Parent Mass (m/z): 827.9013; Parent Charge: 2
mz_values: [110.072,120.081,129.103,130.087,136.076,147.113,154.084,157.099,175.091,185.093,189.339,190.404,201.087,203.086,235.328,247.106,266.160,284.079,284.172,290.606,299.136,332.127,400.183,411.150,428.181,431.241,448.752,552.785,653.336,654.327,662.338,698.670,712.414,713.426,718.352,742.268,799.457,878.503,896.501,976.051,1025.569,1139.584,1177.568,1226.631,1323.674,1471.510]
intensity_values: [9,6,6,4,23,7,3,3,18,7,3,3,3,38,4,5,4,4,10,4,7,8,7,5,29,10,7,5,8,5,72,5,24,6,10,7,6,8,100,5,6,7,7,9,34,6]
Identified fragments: 147.113 y1, 284.172 y2, 431.241 y3, 712.414 y6, 799.457 y7, 896.501 y8, 448.752 y8++, 1139.584 y10, 1226.631 y11, 1323.674 y12, 662.338 y12++, 203.086 b2, 332.127 b3, 129.103 y1-H2O, 130.087 y1-NH3, 266.160 y2-H2O, 653.336 y12-H2O++, 718.352 y13-NH3++, 742.268 b7-NH3, 175.091 a2, 157.099 int(PS-CO), 185.093 int(PS), 201.087 int(AE), 299.136 int(PSN), 110.072 imm H, 120.081 imm F
First choice: MAEPSNEPSPALFHK
Match probability: 0.99
Monoisotopic mass: 1653.7821 Da
Precursor error: +3.6 ppm
Bond coverage: 10 of 14
Protein: Histone-lysine N-methyltransferase SMYD1 (SMYD1, Q8NB12)
Position in protein: 474-488
Measured neutral mass: 1653.788 Da
Stretches of unproven order: M1-A2, N6-E7, P10-L12

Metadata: This sample is of Homo sapiens origin. The experiment used HCD for fragmentation.